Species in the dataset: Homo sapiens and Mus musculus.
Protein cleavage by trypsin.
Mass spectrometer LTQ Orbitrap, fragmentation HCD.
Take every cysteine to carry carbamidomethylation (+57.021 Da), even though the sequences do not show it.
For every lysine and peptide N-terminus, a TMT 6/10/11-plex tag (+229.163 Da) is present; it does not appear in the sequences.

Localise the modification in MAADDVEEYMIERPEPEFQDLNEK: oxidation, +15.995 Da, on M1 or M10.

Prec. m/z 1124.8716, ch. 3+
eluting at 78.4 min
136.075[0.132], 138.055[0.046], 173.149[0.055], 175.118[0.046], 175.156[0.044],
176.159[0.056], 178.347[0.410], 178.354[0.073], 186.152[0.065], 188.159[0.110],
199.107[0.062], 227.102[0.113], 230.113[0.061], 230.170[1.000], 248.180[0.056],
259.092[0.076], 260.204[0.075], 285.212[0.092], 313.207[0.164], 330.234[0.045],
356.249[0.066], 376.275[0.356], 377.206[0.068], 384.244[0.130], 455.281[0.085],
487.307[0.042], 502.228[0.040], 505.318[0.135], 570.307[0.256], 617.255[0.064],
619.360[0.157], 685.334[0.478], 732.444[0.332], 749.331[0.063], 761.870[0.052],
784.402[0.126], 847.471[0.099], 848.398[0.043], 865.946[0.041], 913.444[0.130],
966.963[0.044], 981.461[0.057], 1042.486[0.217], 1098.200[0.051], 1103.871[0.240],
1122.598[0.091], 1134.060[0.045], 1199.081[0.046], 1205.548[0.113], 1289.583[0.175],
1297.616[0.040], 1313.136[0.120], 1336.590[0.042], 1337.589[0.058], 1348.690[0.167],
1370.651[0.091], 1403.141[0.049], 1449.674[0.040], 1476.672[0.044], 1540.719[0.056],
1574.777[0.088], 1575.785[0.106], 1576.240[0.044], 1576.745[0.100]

It is on M1, making the peptide M[Oxidation]AADDVEEYMIERPEPEFQDLNEK. There is a fit between b1 at 377.206, b5 at 749.331 and y16^2 at 1134.060 and M1, and none between b1 at 377.206, b5 at 749.331 and y16^2 at 1134.060 and M10.

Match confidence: 0.99
Peak assignments:
ion	m/z
Imm-Y	136.075
tag ion	230.170
y1	376.275
b1	377.206
b2-CH4SO	384.244
b3-CH4SO	455.281
y2-H2O	487.307
PEFQ internal	502.228
y2	505.318
b4-CH4SO	570.307
PEFQD internal	617.255
y3	619.360
b5-CH4SO	685.334
y4	732.444
b5	749.331
b6-CH4SO	784.402
y5	847.471
b6	848.398
y12^2	865.946
b7-CH4SO	913.444
b8-CH4SO	1042.486
y7	1122.598
y16^2	1134.060
b9-CH4SO	1205.548
b10-CH4SO	1336.590
b10-CH4SO M+1	1337.589
y9	1348.690
b11-CH4SO	1449.674
y11	1574.777
y11 M+1	1575.785